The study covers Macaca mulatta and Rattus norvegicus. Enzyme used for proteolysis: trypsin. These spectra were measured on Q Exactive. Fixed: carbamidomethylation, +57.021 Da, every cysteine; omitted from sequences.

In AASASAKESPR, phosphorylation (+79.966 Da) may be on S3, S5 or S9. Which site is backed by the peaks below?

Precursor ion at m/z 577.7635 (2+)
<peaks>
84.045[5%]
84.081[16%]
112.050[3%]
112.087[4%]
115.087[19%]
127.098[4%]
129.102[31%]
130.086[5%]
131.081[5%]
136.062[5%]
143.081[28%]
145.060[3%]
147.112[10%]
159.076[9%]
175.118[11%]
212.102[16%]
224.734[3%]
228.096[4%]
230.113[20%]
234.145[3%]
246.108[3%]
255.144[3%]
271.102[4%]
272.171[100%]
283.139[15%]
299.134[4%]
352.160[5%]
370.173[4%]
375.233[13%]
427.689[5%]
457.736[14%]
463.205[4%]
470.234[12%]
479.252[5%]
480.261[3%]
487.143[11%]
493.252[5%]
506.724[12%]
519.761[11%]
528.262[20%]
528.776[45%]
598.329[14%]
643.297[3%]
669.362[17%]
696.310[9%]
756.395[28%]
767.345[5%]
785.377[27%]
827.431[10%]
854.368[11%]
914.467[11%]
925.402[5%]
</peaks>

The modification is placed on S9, which gives AASASAKES[Phospho]PR. There is a fit between y5 at 696.310 and y6 at 767.345 and S9, and none between y5 at 696.310 and y6 at 767.345 and S5. A modification at S9 accounts for b3 at 230.113, y5 at 696.310 and y7 at 854.368, whereas one at S3 does not.

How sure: 0.99
Identified fragments:
immonium E-H2O 84.05
immonium K-NH3 84.08
immonium R-NH3 112.09
a2 115.09
int AS-CO 131.08
b2 143.08
int AS 159.08
y1 175.12
b3-H2O 212.10
int SAS-H2O 228.10
b3 230.11
int SAS 246.11
y2-NH3 255.14
y2 272.17
b4-H2O 283.14
b5-H2O 370.17
y7 2+ 427.69
y9-H3PO4 2+ 457.74
y8 2+ 463.21
y4-H3PO4 470.23
y10-H3PO4 2+ 493.25
y9 2+ 506.72
p-H3PO4 2+ 528.78
y5-H3PO4 598.33
y6-H3PO4 669.36
y5 696.31
y7-H3PO4 756.40
y6 767.35
b9-H3PO4 785.38
y8-H3PO4 827.43
y7 854.37
y9-H3PO4 914.47
y8 925.40